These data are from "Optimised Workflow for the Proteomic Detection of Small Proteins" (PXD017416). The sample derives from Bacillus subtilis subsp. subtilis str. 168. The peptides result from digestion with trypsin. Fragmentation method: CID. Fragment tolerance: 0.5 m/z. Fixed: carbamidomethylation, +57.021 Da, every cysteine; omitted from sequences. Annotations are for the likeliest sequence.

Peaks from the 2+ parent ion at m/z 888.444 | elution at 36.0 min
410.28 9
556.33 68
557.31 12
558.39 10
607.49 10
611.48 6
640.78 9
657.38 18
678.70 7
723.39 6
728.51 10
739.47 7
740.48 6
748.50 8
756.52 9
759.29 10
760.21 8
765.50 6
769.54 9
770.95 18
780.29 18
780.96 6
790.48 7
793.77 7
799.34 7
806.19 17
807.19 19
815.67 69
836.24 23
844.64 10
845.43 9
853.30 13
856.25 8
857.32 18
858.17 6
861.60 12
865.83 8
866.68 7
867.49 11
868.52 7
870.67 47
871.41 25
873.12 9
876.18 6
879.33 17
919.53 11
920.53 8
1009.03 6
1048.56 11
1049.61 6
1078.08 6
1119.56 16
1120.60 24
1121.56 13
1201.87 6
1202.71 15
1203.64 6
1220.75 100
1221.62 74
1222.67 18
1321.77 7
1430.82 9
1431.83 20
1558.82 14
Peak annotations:
  556.33 y5
  657.38 y6 +T
  728.51 y7 +A
  857.32 y8 +E
  1321.77 y12
  739.47 y13 2+ +R
  790.48 b7
  919.53 b8 +E
  1048.56 b9 +E
  1119.56 b10 +A
  1220.75 b11 +T
  1430.82 b13 +PI
  1558.82 b14 +Q
  815.67 b15 2+ +A
  879.33 prec-H2O 2+
  557.31 y5 isotope
  858.17 y8 isotope
  920.53 b8 isotope
  1049.61 b9 isotope
  1221.62 b11 isotope
Candidates, best first:
1) AINRMGFEEATPIQAQ [0.99]
Calculated mass: 1774.8672 Da
Cleavages seen: 10 of 15
Species: Bacillus subtilis
Peptide ends: one end was not made by the enzyme
Order not fixed by the main ion series: A1-N3, M5-F7, P12-I13